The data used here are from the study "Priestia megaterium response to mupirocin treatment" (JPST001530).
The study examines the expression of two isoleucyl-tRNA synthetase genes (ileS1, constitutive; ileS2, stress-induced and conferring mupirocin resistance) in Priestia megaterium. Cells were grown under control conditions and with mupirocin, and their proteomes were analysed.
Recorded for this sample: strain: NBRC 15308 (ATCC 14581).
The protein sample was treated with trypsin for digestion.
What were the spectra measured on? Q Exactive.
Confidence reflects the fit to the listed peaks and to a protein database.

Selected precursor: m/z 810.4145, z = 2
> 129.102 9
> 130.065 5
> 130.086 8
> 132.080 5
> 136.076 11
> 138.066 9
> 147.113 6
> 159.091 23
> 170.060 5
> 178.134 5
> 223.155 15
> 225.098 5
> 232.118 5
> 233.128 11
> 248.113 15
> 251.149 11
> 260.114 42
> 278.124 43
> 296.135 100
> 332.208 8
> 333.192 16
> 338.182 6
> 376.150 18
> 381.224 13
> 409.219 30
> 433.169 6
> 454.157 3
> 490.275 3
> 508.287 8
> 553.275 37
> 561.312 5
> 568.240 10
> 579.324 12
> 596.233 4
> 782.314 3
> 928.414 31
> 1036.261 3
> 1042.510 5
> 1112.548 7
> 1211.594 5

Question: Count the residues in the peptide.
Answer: Peptide length = 14 residues.

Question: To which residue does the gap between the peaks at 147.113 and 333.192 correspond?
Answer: Observed 186.079, residue mass 186.079, matched to tryptophan (W).

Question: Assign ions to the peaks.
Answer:
* 129.102 = y1-H2O
* 130.086 = y1-NH3
* 136.076 = imm Y
* 147.113 = y1
* 159.091 = imm W
* 223.155 = internal-HI-CO
* 225.098 = internal-SH
* 251.149 = internal-HI
* 278.124 = b3-H2O
* 296.135 = b3
* 333.192 = y2
* 338.182 = internal-SHI
* 376.150 = internal-PYD
* 381.224 = a4
* 409.219 = b4
* 433.169 = internal-PYDG
* 490.275 = b5-H2O
* 508.287 = b5
* 553.275 = y4
* 561.312 = b6-H2O
* 579.324 = b6
* 596.233 = internal-PYDGY
* 782.314 = internal-PYDGYW
* 928.414 = y7
* 1112.548 = y9

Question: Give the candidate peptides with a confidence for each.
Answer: {"ASHIVALPYDGYWK": 0.99}

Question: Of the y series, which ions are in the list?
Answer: y1, y2, y4, y7 and y9.

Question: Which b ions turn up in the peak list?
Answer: b3, b4, b5 and b6.

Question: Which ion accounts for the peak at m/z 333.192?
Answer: Peak m/z 333.192 -> y2: the last 2 residues (WK), charge 1+.